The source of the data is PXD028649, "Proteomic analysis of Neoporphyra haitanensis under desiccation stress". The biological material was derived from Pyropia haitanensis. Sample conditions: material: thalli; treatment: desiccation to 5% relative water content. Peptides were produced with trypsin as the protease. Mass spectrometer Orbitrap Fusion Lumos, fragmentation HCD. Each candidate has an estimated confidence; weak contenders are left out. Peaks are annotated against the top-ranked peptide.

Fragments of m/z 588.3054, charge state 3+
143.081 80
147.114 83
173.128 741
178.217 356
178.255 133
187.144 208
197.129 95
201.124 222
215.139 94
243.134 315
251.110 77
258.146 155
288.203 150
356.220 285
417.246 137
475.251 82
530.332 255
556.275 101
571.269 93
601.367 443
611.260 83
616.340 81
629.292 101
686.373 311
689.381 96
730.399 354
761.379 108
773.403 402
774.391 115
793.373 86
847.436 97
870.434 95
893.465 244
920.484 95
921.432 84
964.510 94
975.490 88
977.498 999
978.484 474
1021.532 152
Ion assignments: {"288.203": "y2 +LR", "417.246": "y3 +E", "530.332": "y4 +L", "601.367": "y5 +A", "893.465": "y7 +YE", "964.510": "y8 +A", "1021.532": "y9 +G", "761.379": "y15(2+)", "143.081": "b2 +AA", "870.434": "b11", "356.220": "internal-LEL"}
Shortlist:
#1 AAVPSGASTGAYEALELR (prob. 99%)
Modified residues: none
Chemical formula: C76H123N21O27
Monoisotopic mass: 1761.8897 Da
Bonds covered: 9 of 17
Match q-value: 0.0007